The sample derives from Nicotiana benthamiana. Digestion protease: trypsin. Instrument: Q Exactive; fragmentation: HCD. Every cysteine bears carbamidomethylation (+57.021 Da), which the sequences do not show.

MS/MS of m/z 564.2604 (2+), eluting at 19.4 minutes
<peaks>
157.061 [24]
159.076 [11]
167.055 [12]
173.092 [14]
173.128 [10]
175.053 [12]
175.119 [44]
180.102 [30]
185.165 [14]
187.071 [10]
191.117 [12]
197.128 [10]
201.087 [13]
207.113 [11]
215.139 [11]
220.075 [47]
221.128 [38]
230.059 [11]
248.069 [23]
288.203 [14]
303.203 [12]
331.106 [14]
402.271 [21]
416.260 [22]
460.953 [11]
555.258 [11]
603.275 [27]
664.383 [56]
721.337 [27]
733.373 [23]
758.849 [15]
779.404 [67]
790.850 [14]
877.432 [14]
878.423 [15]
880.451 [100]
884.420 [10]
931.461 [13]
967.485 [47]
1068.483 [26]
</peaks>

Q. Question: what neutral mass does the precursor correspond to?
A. It comes to 1126.506 Da, via (m/z − 1.00728) × 2.

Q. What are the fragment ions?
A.
m/z 175.119: y1 +R
m/z 288.203: y2 +I
m/z 416.260: y3 +Q
m/z 664.383: y5 +TF
m/z 779.404: y6 +D
m/z 880.451: y7 +T
m/z 967.485: y8 +S
m/z 248.069: b2 +CS
m/z 230.059: b2-H2O
m/z 331.106: b3-H2O
m/z 220.075: a2
m/z 555.258: p-H2O^2+

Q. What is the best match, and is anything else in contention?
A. CSTDTFQIR, probability 99%

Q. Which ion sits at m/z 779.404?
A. m/z 779.404 is assigned as y6, that is, the last 6 residues (DTFQIR), charge 1+.

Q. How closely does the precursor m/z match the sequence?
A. The theoretical m/z is 564.2611, which gives an error of -1.3 ppm.

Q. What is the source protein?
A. Uncharacterized protein LOC104239032 (LOC104239032, A0A1U7XQH3, Nicotiana sylvestris), residues 104 to 112; the same sequence is also encoded elsewhere (other genes: 1).

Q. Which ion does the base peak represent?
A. The peak at m/z 880.451 belongs to y7, i.e. the last 7 residues (TDTFQIR), charge 1+.